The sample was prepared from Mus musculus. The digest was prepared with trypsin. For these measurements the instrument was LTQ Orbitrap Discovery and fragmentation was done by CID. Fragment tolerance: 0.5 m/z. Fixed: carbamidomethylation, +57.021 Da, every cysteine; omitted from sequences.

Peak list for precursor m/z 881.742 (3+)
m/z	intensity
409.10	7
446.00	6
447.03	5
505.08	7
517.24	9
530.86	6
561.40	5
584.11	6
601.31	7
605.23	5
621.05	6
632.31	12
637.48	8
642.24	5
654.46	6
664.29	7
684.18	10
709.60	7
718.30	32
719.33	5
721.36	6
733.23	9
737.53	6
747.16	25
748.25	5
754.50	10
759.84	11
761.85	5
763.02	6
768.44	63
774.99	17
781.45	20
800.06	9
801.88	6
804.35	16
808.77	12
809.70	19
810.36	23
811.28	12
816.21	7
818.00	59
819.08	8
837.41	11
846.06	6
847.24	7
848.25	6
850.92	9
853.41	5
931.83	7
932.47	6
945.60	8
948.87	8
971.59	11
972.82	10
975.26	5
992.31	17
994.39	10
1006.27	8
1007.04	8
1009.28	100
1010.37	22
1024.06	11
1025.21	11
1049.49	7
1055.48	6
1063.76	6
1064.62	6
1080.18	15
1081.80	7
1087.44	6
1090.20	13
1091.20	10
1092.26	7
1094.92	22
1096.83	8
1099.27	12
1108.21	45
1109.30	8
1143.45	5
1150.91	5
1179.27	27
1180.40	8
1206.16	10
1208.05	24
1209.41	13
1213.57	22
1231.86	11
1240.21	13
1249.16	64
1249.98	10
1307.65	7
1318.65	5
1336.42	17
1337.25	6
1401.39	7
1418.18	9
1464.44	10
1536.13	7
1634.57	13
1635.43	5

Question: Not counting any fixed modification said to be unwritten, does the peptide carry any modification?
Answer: Yes, it carries oxidation on M15.

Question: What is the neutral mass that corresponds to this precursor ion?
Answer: Multiplying (m/z − 1.00728) by 3 gives a neutral mass of 2642.204 Da.

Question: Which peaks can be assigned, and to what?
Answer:
| m/z | ion |
|---|---|
| 446.00 | y4 |
| 505.08 | y9(2+) |
| 718.30 | y13(2+) |
| 747.16 | y7 |
| 748.25 | y7 iso1 |
| 768.44 | b13(2+) |
| 774.99 | y14(2+) |
| 808.77 | b14-H2O(2+) |
| 810.36 | y15(2+) or y21(3+) |
| 818.00 | b14(2+) |
| 931.83 | y17(2+) |
| 948.87 | b16(2+) |
| 1006.27 | b17(2+) or b8-H2O |
| 1009.28 | y9 |
| 1010.37 | y9 iso1 |
| 1063.76 | b18(2+) |
| 1090.20 | y10-H2O or b19-H2O(2+) |
| 1099.27 | b19(2+) |
| 1108.21 | y10 |
| 1109.30 | y10 iso1 |
| 1150.91 | y20(2+) |
| 1179.27 | y11 |
| 1180.40 | y11 iso1 |
| 1213.57 | b21(2+) |
| 1249.16 | b22(2+) |
| 1336.42 | b11 |
| 1337.25 | b11 iso1 |
| 1464.44 | b12 |
| 1634.57 | b14 |
| 1635.43 | b14 iso1 |

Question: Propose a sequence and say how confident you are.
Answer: DVKQFYDQALQQAVM(+15.99)DDDANNAK - 0.99

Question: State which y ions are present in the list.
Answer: y4, y7, y9, y10, y11, y13, y14, y17 and y20.

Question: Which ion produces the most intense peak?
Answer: For m/z 1009.28, the assignment is y9: the last 9 residues (MDDDANNAK), charge 1+.